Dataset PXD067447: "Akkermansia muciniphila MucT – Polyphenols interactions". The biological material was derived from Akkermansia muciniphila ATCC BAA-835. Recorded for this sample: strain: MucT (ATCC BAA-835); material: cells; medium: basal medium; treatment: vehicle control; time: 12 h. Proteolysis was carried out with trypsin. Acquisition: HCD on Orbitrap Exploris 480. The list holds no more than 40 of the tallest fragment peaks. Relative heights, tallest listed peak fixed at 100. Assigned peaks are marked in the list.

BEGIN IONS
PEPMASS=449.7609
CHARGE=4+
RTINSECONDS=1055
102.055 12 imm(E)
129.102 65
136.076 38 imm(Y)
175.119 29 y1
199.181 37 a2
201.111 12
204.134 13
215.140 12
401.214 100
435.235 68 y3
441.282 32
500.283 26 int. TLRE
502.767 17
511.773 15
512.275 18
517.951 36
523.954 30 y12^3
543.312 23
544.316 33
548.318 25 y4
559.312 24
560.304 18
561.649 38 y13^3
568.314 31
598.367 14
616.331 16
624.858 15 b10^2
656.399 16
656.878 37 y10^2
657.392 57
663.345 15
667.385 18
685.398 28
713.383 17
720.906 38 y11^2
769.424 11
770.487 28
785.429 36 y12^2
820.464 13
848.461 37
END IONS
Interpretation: IIEQTLREHKIPYR, firm
Mods: none; Formula: C81H134N24O22; Calculated monoisotopic mass: 1795.0105 Da; Precursor mass error: +2.2 ppm; Share of listed intensity explained: 37%; Bond coverage: 7 of 13; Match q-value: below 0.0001; From protein: DNA 3'-5' helicase (Amuc_0971, B2UQR8); Protein positions: 357-370; Protein's organism: Akkermansia muciniphila; Residues the ladder does not order: T5-K10, P12-Y13